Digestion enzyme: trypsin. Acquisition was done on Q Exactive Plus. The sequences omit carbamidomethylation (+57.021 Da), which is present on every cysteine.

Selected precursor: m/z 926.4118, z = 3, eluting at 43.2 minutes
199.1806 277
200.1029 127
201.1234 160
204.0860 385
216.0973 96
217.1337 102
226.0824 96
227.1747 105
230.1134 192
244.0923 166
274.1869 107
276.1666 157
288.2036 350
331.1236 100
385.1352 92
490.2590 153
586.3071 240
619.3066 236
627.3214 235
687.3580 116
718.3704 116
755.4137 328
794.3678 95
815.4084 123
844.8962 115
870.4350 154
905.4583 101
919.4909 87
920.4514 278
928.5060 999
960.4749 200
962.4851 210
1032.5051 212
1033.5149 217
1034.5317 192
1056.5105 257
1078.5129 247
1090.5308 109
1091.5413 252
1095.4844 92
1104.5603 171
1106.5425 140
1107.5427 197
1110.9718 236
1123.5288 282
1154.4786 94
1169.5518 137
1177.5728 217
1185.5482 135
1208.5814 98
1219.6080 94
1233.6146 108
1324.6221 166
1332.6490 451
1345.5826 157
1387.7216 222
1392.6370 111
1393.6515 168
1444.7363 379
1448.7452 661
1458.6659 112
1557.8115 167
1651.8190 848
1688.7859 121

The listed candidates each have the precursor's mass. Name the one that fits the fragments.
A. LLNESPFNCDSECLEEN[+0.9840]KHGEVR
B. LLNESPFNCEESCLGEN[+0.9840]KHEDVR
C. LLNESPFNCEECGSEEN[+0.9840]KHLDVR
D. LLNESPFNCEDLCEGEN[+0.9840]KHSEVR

Choose D, LLNESPFNCEDLCEGEN[+0.9840]KHSEVR. Matches among the b and y ions: 5 for A, 4 for B, 4 for C and 12 for D.

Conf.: 0.98
Interpreted peaks:
755.4137,y6
199.1806,a2
1056.5105,y9
1110.9718,y18^2+
627.3214,y5
1345.5826,y11
870.4350,y7
490.2590,y4
1185.5482,y10
1458.6659,y12
274.1869,y2
227.1747,b2
1154.4786,y19^2+